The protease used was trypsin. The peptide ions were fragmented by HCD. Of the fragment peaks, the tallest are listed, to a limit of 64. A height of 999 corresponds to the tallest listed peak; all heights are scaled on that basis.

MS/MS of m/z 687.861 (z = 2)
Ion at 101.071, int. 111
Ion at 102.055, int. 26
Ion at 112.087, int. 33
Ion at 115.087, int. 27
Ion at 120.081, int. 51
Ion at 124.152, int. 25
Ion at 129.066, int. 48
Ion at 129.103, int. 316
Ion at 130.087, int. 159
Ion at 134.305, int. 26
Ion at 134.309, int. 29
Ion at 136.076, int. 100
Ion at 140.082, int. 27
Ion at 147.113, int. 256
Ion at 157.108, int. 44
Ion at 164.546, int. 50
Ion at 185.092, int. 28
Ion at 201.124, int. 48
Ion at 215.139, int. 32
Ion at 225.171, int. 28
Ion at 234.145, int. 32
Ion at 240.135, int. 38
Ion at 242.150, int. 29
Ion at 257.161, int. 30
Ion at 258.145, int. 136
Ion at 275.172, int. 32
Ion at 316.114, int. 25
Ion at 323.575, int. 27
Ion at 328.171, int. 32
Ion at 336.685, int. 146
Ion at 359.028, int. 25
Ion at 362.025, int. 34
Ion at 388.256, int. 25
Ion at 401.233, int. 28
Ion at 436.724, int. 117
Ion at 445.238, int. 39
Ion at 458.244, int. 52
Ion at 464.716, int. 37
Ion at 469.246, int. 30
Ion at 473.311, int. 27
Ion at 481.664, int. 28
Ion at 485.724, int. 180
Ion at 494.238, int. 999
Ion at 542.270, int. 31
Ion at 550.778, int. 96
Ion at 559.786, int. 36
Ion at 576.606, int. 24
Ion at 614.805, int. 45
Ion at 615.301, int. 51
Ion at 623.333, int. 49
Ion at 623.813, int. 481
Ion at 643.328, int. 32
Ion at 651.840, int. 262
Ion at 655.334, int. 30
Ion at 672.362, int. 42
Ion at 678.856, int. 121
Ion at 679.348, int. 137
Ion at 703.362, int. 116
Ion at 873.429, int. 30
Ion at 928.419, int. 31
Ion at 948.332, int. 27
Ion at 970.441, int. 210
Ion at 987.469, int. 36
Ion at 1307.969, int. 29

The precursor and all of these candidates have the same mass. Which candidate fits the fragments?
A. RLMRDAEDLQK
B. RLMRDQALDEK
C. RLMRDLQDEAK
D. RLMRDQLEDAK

Answer A: RLMRDAEDLQK. Match counts for b and y ions: 12 for A, 6 for B, 6 for C and 6 for D.

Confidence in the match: confident
Peaks accounted for: y1 +K (147.113); y2 +Q (275.172); y3 +L (388.256); y6 +AED (703.362); b3 +RLM (401.233); b5 +RD (672.362); b5++ (336.685); b7++ +AE (436.724); b8 +D (987.469); b8++ (494.238); b9++ +L (550.778); b10++ +Q (614.805); y1-H2O (129.103); y1-NH3 (130.087); y2-H2O (257.161); y2-NH3 (258.145); y5-NH3 (615.301); b5-NH3 (655.334); b5-NH3++ (328.171); b8-NH3 (970.441); b8-NH3++ (485.724); b9-NH3++ (542.270); precursor-H2O++ (678.856); precursor-NH3++ (679.348); int. LQ (242.150); int. DAE (316.114); imm. Q (101.071); imm. E (102.055); imm. R-NH3 (112.087)